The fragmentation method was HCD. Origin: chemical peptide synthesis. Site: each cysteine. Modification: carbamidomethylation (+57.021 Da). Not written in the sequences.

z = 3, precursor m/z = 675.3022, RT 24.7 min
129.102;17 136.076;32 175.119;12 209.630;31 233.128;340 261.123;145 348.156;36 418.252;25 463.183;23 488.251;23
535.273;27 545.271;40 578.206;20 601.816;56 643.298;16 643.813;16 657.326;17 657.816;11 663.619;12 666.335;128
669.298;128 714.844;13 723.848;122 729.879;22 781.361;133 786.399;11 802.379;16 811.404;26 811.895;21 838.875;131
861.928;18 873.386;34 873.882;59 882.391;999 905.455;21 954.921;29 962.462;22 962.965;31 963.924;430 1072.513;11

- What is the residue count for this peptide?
  Residue count: 18.

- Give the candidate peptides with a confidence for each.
    PYSDDDEINGVTQGDRSR (prob. 0.99)

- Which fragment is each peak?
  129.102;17 [n/a] 136.076;32 [imm Y] 175.119;12 [y1] 209.630;31 [y3^2] 233.128;340 [a2] 261.123;145 [b2] 348.156;36 [b3] 418.252;25 [y3] 463.183;23 [b4] 488.251;23 [y9^2]
535.273;27 [n/a] 545.271;40 [y10^2] 578.206;20 [b5] 601.816;56 [y11^2] 643.298;16 [n/a] 643.813;16 [n/a] 657.326;17 [y12-18^2] 657.816;11 [y12-17^2] 663.619;12 [n/a] 666.335;128 [y12^2]
669.298;128 [prec-18^3] 714.844;13 [y13-18^2] 723.848;122 [y13^2] 729.879;22 [n/a] 781.361;133 [y14^2] 786.399;11 [n/a] 802.379;16 [y7-17] 811.404;26 [n/a] 811.895;21 [n/a] 838.875;131 [y15^2]
861.928;18 [n/a] 873.386;34 [y16-18^2] 873.882;59 [y16-17^2] 882.391;999 [y16^2] 905.455;21 [n/a] 954.921;29 [y17-18^2] 962.462;22 [n/a] 962.965;31 [n/a] 963.924;430 [y17^2] 1072.513;11 [y10-17]

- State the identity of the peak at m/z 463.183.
  The signal at m/z 463.183 corresponds to b4, namely the first 4 residues (PYSD), charge 1+.

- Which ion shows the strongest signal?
  For m/z 882.391, the assignment is y16^2: the last 16 residues (SDDDEINGVTQGDRSR), charge 2+.